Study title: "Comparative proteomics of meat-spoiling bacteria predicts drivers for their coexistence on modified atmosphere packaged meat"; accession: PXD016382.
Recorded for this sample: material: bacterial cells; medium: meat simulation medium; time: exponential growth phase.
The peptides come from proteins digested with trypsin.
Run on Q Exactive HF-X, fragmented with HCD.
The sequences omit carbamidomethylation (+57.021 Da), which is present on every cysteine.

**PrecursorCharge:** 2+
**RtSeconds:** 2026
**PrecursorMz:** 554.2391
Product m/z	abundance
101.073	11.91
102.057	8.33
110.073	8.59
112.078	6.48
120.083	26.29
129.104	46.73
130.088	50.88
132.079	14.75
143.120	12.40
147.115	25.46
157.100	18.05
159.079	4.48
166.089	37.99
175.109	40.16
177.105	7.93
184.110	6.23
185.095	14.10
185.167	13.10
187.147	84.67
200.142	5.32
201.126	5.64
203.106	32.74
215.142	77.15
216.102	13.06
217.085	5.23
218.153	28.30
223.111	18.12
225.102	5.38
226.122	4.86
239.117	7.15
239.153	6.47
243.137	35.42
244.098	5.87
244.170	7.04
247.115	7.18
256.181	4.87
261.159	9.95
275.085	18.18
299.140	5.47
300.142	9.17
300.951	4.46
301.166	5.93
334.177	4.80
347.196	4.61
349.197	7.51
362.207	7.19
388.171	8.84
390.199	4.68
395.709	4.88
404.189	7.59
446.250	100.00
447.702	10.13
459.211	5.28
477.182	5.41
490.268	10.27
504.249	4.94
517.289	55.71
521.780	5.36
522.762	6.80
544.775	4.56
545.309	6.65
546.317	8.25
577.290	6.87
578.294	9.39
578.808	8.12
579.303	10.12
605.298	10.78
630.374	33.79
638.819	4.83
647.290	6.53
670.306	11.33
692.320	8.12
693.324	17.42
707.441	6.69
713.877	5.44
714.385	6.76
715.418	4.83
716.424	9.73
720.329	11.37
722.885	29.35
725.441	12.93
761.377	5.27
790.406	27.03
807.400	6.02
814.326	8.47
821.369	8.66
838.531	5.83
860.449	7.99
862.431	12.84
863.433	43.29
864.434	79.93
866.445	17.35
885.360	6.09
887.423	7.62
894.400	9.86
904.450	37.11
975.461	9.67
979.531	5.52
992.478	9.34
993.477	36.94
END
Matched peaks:
166.089 y1 +F
223.111 y2 +G
239.117 b2 +TH
814.326 b7
885.360 b8 +A
101.073 imm Q
110.073 imm H
120.083 imm F
Candidates:
1. THQSMDNAGF (prob. 40%)
2. another sequence or form (prob. 60%)